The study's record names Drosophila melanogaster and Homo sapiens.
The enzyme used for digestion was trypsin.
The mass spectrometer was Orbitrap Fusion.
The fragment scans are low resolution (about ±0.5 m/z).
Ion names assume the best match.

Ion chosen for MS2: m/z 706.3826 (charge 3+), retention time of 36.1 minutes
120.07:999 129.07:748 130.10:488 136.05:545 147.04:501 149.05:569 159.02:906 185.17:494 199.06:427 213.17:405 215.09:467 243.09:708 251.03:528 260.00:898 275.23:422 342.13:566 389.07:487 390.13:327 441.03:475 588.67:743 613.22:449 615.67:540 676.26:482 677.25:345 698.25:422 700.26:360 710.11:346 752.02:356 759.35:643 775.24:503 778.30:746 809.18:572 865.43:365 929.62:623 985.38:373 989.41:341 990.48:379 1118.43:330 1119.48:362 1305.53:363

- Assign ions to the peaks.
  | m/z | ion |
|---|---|
| 147.04 | y1 |
| 275.23 | y2 |
| 390.13 | y3 |
| 676.26 | y6 |
| 775.24 | y7 |
| 989.41 | y9 |
| 1118.43 | y10 |
| 759.35 | y13++ |
| 865.43 | y15++ |
| 929.62 | y16++ |
| 260.00 | b2 |
| 389.07 | b3 |
| 700.26 | b6 |
| 615.67 | b10++ |
| 159.02 | immonium W |

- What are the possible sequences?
  * MQEIVVLWETLVQASDKK (near certain)

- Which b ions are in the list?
  b2, b3, b6 and b10.

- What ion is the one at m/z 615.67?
  m/z 615.67 corresponds to b10++, i.e. the first 10 residues (MQEIVVLWET), charge 2+.

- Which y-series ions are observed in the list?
  y1, y2, y3, y6, y7, y9, y10, y13, y15 and y16.

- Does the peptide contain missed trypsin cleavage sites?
  After K17; 1 in total.